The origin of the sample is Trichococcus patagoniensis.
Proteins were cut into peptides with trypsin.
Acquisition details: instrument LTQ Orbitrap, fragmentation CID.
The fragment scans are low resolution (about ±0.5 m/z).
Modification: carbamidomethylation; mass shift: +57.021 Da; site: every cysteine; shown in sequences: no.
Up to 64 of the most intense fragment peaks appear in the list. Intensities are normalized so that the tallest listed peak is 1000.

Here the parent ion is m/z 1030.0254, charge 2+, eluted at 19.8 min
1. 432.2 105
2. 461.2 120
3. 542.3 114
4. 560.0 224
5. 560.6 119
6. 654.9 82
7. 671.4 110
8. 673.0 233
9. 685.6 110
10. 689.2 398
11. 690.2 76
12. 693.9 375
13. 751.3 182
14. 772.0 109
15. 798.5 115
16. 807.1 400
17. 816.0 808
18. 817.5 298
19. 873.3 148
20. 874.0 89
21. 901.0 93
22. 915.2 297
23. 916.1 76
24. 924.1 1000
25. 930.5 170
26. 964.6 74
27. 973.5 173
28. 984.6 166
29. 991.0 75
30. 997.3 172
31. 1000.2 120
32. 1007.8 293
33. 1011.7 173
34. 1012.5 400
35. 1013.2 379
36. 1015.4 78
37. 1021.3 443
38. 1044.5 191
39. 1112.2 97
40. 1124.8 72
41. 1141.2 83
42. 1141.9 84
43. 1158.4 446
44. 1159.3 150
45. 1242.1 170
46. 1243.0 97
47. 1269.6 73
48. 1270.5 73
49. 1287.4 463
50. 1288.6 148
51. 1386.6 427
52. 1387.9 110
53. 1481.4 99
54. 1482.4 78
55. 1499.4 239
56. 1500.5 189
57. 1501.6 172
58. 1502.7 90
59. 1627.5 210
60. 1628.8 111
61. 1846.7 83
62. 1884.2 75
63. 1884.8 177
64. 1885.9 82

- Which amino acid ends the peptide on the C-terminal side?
  Arginine, i.e. R.

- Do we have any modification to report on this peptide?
  No, none to report.

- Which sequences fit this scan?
  IVTDEDVENNLKEKQER (0.99)

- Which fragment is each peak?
  924.1 = y(15)^2, 816.0 = y(13)^2, 1287.4 = y(10), 1158.4 = y(9), 1021.3 = precursor-H2O^2, 1386.6 = y(11), 689.2 = y(5), 693.9 = y(11)^2, 817.5 = y(6), 1499.4 = b(13), 673.0 = b(6), 560.0 = y(4), 1627.5 = b(14), 1044.5 = y(8), 1500.5 = b(13) M+1, 751.3 = y(12)^2, 1884.8 = b(16), 973.5 = y(16)^2, 997.3 = b(9)-H2O, 930.5 = y(7), 1159.3 = y(9) M+1, 873.3 = y(14)^2 or a(8), 772.0 = b(7), 432.2 = y(3), 1481.4 = b(13)-H2O, 1112.2 = b(10)-NH3, 901.0 = b(8), 1846.7 = y(15), 1885.9 = b(16) M+1, 1015.4 = b(9), 690.2 = y(5) M+1, 1269.6 = y(10)-H2O

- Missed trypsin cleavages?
  No cut occurred after K12 and K14, so the count is 2.

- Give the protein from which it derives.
  Trigger factor (tig, A0A2T5ILQ5), residues 132 to 148.

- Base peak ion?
  What appears at m/z 924.1 is y(15)^2, namely the last 15 residues (TDEDVENNLKEKQER), charge 2+.